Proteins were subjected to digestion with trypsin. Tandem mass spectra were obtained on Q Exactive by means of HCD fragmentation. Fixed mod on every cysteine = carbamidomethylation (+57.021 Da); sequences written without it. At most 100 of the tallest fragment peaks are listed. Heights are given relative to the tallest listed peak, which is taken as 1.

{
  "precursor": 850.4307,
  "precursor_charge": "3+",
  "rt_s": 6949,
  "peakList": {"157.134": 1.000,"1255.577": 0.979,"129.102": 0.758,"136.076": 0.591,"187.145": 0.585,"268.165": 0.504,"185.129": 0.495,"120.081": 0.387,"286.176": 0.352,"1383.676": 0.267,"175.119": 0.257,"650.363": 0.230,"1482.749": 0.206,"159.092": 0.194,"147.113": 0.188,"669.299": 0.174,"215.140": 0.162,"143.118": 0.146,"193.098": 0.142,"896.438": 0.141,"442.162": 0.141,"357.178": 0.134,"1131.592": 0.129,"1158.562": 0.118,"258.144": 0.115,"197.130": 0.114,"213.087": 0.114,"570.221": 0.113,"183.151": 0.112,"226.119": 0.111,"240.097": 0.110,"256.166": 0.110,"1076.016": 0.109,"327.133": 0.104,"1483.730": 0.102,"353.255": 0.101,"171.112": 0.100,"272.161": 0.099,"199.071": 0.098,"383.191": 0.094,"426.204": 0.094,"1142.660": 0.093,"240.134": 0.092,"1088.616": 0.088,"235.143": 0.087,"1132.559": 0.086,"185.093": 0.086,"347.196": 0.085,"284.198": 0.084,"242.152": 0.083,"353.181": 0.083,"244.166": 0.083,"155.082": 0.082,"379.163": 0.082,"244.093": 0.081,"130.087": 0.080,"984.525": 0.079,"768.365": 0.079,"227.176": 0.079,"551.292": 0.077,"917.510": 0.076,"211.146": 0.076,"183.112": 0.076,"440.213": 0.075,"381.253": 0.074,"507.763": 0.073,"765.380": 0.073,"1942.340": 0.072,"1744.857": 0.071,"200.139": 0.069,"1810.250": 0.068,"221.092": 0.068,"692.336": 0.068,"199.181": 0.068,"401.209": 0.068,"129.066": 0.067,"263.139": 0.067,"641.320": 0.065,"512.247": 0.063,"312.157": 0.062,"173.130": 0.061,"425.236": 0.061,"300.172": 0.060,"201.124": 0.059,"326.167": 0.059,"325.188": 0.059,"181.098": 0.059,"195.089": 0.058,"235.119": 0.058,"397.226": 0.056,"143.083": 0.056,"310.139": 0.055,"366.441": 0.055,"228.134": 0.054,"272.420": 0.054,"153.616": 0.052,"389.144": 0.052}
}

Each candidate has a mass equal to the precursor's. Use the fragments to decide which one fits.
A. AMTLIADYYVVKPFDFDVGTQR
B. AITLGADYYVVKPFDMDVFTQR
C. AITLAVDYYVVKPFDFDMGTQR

B, which is AITLGADYYVVKPFDMDVFTQR. Matched b and y fragment ions: 1 for A, 15 for B and 5 for C.

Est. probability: 99%
Labelled peaks:
157.134 → a2
1255.577 → y10
136.076 → imm Y
187.145 → internal-IT-CO
268.165 → b3-H2O
185.129 → b2
120.081 → imm F
286.176 → b3
1383.676 → y11
175.119 → y1
650.363 → y5
1482.749 → y12
215.140 → internal-IT
143.118 → internal-LG-CO
896.438 → y7
442.162 → internal-DYY
357.178 → internal-LGAD
197.130 → internal-IT-H2O
1076.016 → y18++
327.133 → internal-YY
171.112 → internal-LG
272.161 → internal-TLG
383.191 → y6++
426.204 → internal-YYV
235.143 → internal-YV-CO
1132.559 → y19++
242.152 → internal-LGA
244.093 → internal-GAD
551.292 → y4
440.213 → y7-NH3++
381.253 → b4-H2O
765.380 → y6
1744.857 → y14
692.336 → y11++
129.066 → internal-GA
263.139 → internal-YV